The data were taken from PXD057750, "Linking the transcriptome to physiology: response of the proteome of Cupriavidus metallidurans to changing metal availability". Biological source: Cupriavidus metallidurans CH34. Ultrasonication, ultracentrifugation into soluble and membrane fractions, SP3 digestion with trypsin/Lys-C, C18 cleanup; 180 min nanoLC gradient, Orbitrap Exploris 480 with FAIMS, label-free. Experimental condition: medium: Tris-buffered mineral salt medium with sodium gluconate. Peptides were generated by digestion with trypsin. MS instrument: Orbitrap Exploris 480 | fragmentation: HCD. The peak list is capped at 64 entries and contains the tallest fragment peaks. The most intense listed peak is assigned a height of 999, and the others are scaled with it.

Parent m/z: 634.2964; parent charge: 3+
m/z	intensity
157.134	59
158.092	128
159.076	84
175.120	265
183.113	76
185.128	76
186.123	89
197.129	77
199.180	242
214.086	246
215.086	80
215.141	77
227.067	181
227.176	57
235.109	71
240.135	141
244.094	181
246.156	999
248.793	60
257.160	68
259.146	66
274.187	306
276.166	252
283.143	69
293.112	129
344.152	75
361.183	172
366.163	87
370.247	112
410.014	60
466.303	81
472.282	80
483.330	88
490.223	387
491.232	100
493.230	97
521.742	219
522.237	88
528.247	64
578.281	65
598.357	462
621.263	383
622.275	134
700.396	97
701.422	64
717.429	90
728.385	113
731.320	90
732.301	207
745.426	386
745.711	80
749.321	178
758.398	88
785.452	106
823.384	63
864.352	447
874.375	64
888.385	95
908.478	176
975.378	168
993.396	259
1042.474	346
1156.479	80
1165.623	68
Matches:
1) [Carbamidomethyl]-KALLDFYEDQMEDAR	60%
2) K[Carbamidomethyl]ALLDFYEDQMEDAR	30%
Protein: Isocitrate dehydrogenase [NADP] (icdA, Q1LGX5)
Organism: Cupriavidus metallidurans
Neutral mass: 1899.867 Da
Fragment assignments, assuming the first: [(175.120, "y1"), (246.156, "y2"), (361.183, "y3"), (490.223, "y4"), (621.263, "y5"), (749.321, "y6"), (864.352, "y7"), (993.396, "y8"), (1156.479, "y9"), (186.123, "b1"), (257.160, "b2"), (370.247, "b3"), (483.330, "b4"), (598.357, "b5"), (745.426, "b6"), (908.478, "b7"), (158.092, "y1-NH3"), (344.152, "y3-NH3"), (731.320, "y6-H2O"), (732.301, "y6-NH3"), (366.163, "y6-H2O^2"), (975.378, "y8-H2O"), (240.135, "b2-NH3"), (466.303, "b4-NH3"), (728.385, "b6-NH3"), (717.429, "a6"), (157.134, "internal-AL-CO"), (185.128, "internal-AL"), (199.180, "internal-LL-CO"), (227.176, "internal-LL"), (244.094, "internal-DQ"), (293.112, "internal-YE")]